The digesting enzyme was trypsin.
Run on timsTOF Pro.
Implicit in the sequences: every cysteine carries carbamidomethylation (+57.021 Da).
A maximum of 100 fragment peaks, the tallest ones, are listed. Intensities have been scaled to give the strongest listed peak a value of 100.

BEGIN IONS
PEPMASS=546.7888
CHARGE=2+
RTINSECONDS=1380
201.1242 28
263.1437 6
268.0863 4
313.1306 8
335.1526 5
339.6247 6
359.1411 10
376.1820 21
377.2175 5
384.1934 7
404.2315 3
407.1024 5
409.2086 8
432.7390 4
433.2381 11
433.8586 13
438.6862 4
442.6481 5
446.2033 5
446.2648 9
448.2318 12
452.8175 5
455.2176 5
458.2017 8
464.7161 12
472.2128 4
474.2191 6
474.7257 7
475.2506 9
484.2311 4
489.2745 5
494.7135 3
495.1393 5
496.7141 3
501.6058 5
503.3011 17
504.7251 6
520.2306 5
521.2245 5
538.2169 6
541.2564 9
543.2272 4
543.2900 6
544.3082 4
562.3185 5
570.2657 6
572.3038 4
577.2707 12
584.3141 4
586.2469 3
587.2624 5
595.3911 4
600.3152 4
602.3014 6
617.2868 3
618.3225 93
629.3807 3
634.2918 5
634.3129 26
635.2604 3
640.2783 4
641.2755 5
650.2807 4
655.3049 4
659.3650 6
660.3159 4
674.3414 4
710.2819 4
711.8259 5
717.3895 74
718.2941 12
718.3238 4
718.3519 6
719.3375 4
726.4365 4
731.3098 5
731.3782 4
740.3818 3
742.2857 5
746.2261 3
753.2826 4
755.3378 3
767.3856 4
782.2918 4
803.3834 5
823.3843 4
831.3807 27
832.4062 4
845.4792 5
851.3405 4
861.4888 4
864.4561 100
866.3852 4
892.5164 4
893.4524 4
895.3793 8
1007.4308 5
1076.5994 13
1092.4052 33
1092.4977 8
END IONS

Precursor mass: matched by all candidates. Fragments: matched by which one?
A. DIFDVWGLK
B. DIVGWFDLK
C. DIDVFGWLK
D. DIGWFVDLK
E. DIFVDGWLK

E, namely DIFVDGWLK.

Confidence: very high
Fragment ions: y7 864.4561 | y5 618.3225 | y6 717.3895 | a2 201.1242 | b3 376.1820 | y4 503.3011 | b4 475.2506 | internal VDGW 458.2017 | y8++ 489.2745 | y7++ 432.7390 | y5-H2O 600.3152